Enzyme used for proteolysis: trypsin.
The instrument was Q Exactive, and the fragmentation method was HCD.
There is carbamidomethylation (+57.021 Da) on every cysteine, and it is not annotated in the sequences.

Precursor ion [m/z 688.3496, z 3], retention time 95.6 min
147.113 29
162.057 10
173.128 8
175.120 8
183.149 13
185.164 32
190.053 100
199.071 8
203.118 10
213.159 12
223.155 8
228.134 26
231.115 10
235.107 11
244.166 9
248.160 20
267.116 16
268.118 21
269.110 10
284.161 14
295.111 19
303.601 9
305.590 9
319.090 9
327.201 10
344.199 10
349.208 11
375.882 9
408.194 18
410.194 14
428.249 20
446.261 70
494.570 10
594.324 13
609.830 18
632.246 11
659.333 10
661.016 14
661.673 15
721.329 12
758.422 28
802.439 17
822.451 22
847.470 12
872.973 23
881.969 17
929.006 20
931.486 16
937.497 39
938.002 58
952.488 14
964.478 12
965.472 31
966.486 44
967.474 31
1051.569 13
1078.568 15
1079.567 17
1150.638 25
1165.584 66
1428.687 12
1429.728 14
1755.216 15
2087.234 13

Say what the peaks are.
y_1 at 147.113; y_2 at 248.160; y_3 at 349.208; y_4 at 446.261; y_13^2+ at 758.422; y_14^2+ at 822.451; y_15^2+ at 872.973; y_16^2+ at 937.497; b_1 at 190.053; y_4-H2O at 428.249; a_1 at 162.057; y_16^2+ M+1 at 938.002

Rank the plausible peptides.
(+42.01)-M(+15.99)ETQTVQRELETLPTTK (0.99)

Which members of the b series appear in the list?
b1.